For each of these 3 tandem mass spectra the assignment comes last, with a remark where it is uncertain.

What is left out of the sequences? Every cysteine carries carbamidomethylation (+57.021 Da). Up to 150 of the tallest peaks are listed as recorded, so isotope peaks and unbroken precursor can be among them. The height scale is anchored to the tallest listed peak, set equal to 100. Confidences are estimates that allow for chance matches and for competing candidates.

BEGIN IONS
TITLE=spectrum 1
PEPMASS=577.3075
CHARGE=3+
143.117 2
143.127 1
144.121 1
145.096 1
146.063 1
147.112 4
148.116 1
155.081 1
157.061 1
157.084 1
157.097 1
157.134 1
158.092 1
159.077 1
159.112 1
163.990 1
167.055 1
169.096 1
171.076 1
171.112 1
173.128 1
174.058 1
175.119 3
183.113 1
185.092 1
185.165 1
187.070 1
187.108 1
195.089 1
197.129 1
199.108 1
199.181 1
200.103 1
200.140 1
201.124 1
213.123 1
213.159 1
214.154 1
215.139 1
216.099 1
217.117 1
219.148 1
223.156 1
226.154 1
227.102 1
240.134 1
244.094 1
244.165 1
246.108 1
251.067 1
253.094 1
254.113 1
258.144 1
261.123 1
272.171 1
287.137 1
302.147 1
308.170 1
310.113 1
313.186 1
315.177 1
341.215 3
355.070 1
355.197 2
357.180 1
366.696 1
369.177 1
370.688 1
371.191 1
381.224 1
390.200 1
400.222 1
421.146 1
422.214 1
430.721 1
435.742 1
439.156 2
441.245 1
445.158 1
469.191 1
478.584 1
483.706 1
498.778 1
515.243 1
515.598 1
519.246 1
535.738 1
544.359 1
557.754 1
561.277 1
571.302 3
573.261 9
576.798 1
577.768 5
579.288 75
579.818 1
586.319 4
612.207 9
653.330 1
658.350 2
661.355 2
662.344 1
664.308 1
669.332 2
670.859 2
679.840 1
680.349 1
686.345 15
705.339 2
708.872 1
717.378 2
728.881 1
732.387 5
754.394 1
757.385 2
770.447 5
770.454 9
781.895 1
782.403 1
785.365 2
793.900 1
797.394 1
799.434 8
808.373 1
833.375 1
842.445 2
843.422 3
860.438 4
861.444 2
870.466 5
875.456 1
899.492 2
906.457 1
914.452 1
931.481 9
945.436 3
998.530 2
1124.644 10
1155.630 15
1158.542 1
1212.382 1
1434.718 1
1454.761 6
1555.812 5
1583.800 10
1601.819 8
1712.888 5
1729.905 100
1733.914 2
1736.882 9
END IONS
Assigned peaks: 147.11 is y1, 390.20 is y3, 661.36 is y5, 732.39 is y6, 366.70 is y6^2, 860.44 is y7, 931.48 is y8, 159.08 is b2, 315.18 is b3, 158.09 is b3^2, 573.26 is b5, 287.14 is b5^2, 686.35 is b6, 799.43 is b7, 400.22 is b7^2, 870.47 is b8, 998.53 is b9, 670.86 is b12^2, 1454.76 is b13, 1583.80 is b14, 258.14 is y2-H2O, 843.42 is y7-NH3, 422.21 is y7-NH3^2, 914.45 is y8-NH3, 662.34 is b12-NH3^2, 658.35 is a6, 1555.81 is a14, 571.30 is prec-H2O^3, 1729.91 is prec, 313.19 is internal LAQ, 515.24 is internal K[+14.0157]ENE, 148.12 is y1 iso1, 861.44 is y7 iso1
Leading candidate: ASREEILAQAK[+14.0157]ENEK
Confidence: 75%
Lower-ranked matches: ASREEILAQAKE[+14.0157]NEK [15%]
The fragments leave the site open.
Species: Homo sapiens

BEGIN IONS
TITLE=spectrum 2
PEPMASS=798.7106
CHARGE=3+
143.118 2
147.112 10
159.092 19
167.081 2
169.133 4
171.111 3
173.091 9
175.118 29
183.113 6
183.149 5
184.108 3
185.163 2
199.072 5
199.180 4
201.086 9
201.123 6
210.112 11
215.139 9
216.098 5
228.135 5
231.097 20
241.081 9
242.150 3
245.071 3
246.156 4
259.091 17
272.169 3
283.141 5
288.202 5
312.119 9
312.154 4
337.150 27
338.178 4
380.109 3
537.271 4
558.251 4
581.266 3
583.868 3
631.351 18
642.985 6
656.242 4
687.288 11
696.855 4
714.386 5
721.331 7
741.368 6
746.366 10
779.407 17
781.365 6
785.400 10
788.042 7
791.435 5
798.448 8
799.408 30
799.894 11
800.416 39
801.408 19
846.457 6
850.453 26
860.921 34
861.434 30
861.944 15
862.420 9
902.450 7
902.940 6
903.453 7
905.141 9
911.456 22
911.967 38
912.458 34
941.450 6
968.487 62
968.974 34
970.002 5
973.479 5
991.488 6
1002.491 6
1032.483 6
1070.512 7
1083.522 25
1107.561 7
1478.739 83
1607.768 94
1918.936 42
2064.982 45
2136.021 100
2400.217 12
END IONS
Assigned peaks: 175.12 is y1, 246.16 is y2, 631.35 is y6, 746.37 is y7, 1478.74 is y13, 1607.77 is y14, 860.92 is y15^2, 911.46 is y16^2, 968.49 is y17^2, 2064.98 is y18, 2136.02 is y19, 259.09 is b2, 1070.51 is y10-H2O, 902.45 is y16-H2O^2, 902.94 is y16-NH3^2, 1918.94 is y17-NH3, 241.08 is b2-H2O, 312.12 is b3-H2O, 656.24 is b6-H2O, 231.10 is a2, 173.09 is internal EA-CO, 183.11 is internal SL-H2O, 201.09 is internal EA, 201.12 is internal SL, 215.14 is internal TL, 216.10 is internal NT
Leading candidate: EEAENTLQ[+0.9840]SFRQDVDNASLAR
Confidence: 75%
Lower-ranked matches: EEAENTLQSFRQ[+0.9840]DVDNASLAR [20%]
The fragments leave the site open.
Species: Homo sapiens

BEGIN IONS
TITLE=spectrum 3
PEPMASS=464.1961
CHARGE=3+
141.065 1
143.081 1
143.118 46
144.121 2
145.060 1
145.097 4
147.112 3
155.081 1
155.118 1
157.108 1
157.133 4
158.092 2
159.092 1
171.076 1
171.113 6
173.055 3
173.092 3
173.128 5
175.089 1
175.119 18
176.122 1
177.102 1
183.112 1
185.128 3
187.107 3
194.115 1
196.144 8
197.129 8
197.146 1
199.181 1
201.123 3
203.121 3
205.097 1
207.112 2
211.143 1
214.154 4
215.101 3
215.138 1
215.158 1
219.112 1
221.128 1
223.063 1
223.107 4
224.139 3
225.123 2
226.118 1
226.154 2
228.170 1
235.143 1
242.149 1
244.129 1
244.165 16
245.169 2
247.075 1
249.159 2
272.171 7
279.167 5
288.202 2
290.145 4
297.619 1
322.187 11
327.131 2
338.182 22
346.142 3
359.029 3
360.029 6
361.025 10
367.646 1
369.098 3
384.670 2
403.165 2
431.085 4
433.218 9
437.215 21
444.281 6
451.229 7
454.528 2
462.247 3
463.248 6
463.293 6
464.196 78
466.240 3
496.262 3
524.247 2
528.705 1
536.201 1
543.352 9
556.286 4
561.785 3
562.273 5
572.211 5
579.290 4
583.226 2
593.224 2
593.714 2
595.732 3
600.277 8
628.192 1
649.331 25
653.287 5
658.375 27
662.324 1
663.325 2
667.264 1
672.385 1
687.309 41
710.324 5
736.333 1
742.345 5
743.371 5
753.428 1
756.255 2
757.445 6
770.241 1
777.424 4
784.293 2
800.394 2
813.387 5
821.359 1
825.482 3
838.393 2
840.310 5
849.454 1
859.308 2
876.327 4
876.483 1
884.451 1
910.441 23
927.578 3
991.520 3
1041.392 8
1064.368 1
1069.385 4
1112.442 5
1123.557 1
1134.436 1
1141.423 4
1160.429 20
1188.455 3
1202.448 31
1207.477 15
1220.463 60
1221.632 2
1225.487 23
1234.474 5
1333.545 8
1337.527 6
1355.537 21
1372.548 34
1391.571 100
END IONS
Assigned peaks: 175.12 is y1, 322.19 is y2, 451.23 is y3, 226.12 is y3^2, 579.29 is y4, 290.15 is y4^2, 710.32 is y5, 838.39 is y6, 1220.46 is y9, 1333.55 is y10, 171.11 is b2, 1069.39 is b9, 157.11 is y1-H2O, 158.09 is y1-NH3, 433.22 is y3-H2O, 821.36 is y6-NH3, 1202.45 is y9-H2O, 143.12 is a2, 1041.39 is a9, 464.20 is prec^3, 144.12 is a2 iso1, 176.12 is y1 iso1
Leading candidate: GISQEQMQEFR with a calcium ion in place of two protons (+37.947 Da); the site is not settled
Confidence: 90%
Species: Homo sapiens

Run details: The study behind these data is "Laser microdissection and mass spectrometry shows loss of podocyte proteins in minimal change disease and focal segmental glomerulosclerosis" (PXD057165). Taxonomy: Homo sapiens. Observational proteomic study comparing podocyte proteins in laser-microdissected glomeruli from kidney biopsies of adults with minimal change disease and primary focal segmental glomerulosclerosis against membranous nephropathy (proteinuric control) and time-zero kidney transplant biopsies (nonproteinuric control). Each case was processed and analysed separately by label-free LC-MS/MS. Cleavage enzyme: trypsin. Acquired on Q Exactive.